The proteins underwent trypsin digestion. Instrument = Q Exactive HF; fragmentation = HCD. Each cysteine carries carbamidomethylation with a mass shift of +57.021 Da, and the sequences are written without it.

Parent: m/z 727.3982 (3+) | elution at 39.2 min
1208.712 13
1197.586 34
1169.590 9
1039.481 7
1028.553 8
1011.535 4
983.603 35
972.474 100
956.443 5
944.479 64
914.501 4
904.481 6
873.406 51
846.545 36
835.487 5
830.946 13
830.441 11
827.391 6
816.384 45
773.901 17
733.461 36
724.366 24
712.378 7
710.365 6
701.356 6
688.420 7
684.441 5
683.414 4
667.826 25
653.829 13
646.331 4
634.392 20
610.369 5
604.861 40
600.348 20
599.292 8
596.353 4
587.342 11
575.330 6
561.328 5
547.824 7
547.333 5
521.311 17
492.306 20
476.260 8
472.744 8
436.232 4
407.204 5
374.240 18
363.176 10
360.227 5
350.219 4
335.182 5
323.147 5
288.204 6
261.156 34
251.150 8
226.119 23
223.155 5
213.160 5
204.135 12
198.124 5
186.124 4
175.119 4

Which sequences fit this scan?
SAGSRIEDGVPQHLVLFLGGK - 99%

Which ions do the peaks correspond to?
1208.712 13 y11
1197.586 34 b12
1169.590 9 a12
1039.481 7 ?
1028.553 8 ?
1011.535 4 ?
983.603 35 y9
972.474 100 b10
956.443 5 ?
944.479 64 a10
914.501 4 ?
904.481 6 ?
873.406 51 b9
846.545 36 y8
835.487 5 ?
830.946 13 b16++ isotope
830.441 11 b16++
827.391 6 ?
816.384 45 b8
773.901 17 b15++
733.461 36 y7
724.366 24 b14++
712.378 7 ?
710.365 6 ?
701.356 6 b7
688.420 7 ?
684.441 5 ?
683.414 4 ?
667.826 25 b13++
653.829 13 ?
646.331 4 ?
634.392 20 y6
610.369 5 ?
604.861 40 y11++
600.348 20 ?
599.292 8 b12++
596.353 4 y11-NH3++
587.342 11 ?
575.330 6 int(PQHLV)
561.328 5 ?
547.824 7 y10-NH3++
547.333 5 ?
521.311 17 y5
492.306 20 y9++
476.260 8 int(PQHL)
472.744 8 ?
436.232 4 ?
407.204 5 ?
374.240 18 y4
363.176 10 int(PQH)
360.227 5 int(VLF)
350.219 4 int(HLV)
335.182 5 ?
323.147 5 ?
288.204 6 ?
261.156 34 y3
251.150 8 int(HL)
226.119 23 int(PQ)
223.155 5 int(HL-CO)
213.160 5 int(LV)
204.135 12 y2
198.124 5 int(PQ-CO)
186.124 4 y2-H2O
175.119 4 ?

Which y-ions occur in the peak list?
y2, y3, y4, y5, y6, y7, y8, y9 and y11.

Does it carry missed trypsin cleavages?
1 (after R5).